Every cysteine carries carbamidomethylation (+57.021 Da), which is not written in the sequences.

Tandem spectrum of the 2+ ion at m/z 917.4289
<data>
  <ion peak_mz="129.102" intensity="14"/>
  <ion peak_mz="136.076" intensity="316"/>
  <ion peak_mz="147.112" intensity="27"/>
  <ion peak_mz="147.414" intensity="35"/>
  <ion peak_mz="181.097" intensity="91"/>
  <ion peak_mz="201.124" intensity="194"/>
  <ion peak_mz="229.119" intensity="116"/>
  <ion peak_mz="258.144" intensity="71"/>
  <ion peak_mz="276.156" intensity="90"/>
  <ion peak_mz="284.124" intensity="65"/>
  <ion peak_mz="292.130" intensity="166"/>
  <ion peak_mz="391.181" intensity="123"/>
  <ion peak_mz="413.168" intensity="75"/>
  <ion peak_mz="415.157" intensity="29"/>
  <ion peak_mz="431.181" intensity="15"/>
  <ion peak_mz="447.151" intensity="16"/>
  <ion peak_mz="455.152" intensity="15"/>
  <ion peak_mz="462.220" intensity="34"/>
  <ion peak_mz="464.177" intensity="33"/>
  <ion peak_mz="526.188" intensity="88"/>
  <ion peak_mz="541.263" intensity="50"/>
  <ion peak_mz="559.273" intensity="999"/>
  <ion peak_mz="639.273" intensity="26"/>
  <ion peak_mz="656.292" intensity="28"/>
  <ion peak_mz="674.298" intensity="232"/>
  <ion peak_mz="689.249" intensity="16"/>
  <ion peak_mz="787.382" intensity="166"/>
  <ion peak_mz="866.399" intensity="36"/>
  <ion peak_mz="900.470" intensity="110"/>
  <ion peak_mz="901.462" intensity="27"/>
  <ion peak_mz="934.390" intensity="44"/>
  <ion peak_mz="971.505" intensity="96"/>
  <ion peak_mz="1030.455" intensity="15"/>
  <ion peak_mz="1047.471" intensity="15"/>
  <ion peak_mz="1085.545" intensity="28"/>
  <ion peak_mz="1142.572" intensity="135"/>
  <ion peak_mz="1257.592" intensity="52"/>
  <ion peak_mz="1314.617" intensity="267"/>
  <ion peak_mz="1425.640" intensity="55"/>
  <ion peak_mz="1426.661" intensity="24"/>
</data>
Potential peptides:
* DIYQGDGNALLDPADEK, 0.99
Formula: C78H120N20O31
Theoretical neutral mass: 1832.8428 Da
Bonds covered: 14 of 16
Source protein: RNA polymerase II-associated factor 1 homolog (LOC113499830, A0A7E5W6E9)
Location: 87-103
Observed mass: 1832.843 Da
Fragment assignments:
y1-H2O	129.102
Y immonium	136.076
y1	147.112
a2	201.124
b2	229.119
y2-H2O	258.144
y2	276.156
internal-DPA	284.124
internal-YQ	292.130
y3	391.181
internal-PADE	413.168
y4	462.220
internal-YQGD	464.177
y5-H2O	541.263
y5	559.273
y6-H2O	656.292
y6	674.298
y7	787.382
y8	900.470
b9	934.390
y9	971.505
b10-NH3	1030.455
b10	1047.471
y10	1085.545
y11	1142.572
y12	1257.592
y13	1314.617
b14-NH3	1426.661

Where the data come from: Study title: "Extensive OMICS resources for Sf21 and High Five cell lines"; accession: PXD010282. Species listed for the study: Spodoptera frugiperda and Trichoplusia ni. Sample details: strain: High Five; material: cells; extract: tryptic peptides, high pH reversed-phase prefractionated; method: MaxQuant Andromeda peak list, HCD FTMS. Digest: trypsin. Where isotope peaks gave a fragment's charge, it was converted to its singly charged m/z.